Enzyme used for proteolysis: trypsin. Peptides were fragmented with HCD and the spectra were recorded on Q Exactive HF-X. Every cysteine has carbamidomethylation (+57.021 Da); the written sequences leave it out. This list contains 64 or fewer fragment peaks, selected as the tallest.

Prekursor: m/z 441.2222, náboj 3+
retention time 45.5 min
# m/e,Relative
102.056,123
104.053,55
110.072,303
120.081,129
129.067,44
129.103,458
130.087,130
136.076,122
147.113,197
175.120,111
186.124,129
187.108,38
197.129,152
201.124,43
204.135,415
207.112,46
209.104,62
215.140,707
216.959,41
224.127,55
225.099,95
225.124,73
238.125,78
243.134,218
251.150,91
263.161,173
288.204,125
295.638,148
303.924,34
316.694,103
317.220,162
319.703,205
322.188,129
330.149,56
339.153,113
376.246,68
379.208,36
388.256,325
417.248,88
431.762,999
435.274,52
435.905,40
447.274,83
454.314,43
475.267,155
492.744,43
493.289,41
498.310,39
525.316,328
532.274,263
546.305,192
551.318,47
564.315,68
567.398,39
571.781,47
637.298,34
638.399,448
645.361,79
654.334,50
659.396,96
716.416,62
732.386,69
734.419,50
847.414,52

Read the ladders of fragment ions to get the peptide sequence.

Precursor at m/z 441.2222 and 3+, hence neutral mass 1320.645 Da.

y ladder (C-terminus first), start = water + proton (19.018):
y1 175.120: +156.102 = R
y2 288.204: +113.084 = L/I
y3 417.248: +129.044 = E
y4 532.274: +115.026 = D
y5 645.361: +113.087 = L/I
y6 732.386: +87.025 = S
y7 847.414: +115.028 = D
Last y ion to whole peptide (MH+): 474.24 = unidentified residues

Sequence with mass gaps: [gap 474.24]DSLDELR. L is written for L/I.

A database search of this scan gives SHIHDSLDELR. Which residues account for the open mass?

SHIH accounts for the 474.24 gap (calc. 474.234).
Calculated mass 1320.642 Da; observed 1320.645 Da.

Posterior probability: 0.99
Fragment assignments: imm. E 102.056 | imm. H 110.072 | y1 175.120 | b2 225.099 | b4 2+ 238.125 | y2 288.204 | b5 2+ 295.638 | b6-H2O 2+ 330.149 | b6 2+ 339.153 | y3 417.248 | y8 2+ 492.744 | y4 532.274 | y5 645.361 | y6 732.386 | y7 847.414
Probably mixed in: EILHAIGK [z=2] - y1 147.113 | y2 204.135 | b2 243.134 | y3 317.220 | y4 388.256 | y5 525.316 | b5 564.315 | y6 638.399 | b7 734.419